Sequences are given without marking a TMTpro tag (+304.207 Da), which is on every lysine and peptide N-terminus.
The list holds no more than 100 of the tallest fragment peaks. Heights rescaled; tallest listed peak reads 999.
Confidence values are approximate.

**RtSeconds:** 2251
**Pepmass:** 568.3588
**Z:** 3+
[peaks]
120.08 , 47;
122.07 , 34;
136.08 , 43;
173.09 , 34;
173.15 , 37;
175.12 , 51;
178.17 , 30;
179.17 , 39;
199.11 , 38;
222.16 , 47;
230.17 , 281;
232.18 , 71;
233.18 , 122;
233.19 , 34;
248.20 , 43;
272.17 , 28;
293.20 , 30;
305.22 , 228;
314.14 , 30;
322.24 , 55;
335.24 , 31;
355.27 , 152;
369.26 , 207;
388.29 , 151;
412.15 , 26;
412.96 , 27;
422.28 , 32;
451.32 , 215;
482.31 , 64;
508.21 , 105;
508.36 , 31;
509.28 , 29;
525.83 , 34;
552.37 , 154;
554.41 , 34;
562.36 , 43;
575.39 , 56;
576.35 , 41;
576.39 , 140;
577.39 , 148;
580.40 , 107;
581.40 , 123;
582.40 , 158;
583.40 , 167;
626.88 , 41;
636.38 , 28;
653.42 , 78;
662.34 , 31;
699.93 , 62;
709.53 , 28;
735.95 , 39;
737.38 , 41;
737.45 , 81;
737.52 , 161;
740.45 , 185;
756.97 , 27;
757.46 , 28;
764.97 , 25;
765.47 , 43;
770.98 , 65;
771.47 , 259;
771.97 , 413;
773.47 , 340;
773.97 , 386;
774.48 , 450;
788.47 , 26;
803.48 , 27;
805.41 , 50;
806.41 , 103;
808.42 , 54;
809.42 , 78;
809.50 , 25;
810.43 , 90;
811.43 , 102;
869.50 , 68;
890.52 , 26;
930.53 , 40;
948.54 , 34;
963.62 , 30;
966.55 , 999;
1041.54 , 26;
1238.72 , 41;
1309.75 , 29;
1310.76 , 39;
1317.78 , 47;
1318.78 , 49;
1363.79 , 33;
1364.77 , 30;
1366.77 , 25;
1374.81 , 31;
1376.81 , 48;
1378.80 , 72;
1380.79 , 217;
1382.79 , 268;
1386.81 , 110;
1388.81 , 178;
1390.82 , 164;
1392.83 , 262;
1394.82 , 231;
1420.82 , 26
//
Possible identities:
#1 KPESTTK 99%
Mods: only the fixed ones; Molecular formula: C57[13C]21H134N12[15N]6O22; Calculated mass: 1702.0447 Da; Share of listed intensity explained: 26%; Species: Mus musculus; Residues the ladder does not order: none
Fragment assignments: 305.22 tag ion; 314.14 internal PES; 369.26 b1++; 451.32 y1; 482.31 b3++; 525.83 b4++; 552.37 y2; 562.36 p-H2O+++; 576.35 b5++; 626.88 b6++; 653.42 y3; 709.53 a1; 737.52 b1; 740.45 y4; 869.50 y5; 948.54 y6-H2O; 963.62 b3; 966.55 y6

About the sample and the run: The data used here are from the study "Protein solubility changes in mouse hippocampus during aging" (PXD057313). The sample was obtained from Mus musculus. Recorded for this sample: run type: fraction series; material: hippocampus; fraction: 9. The peptides result from digestion with trypsin. The mass spectrometer used was Orbitrap Exploris 480, with HCD as the fragmentation method.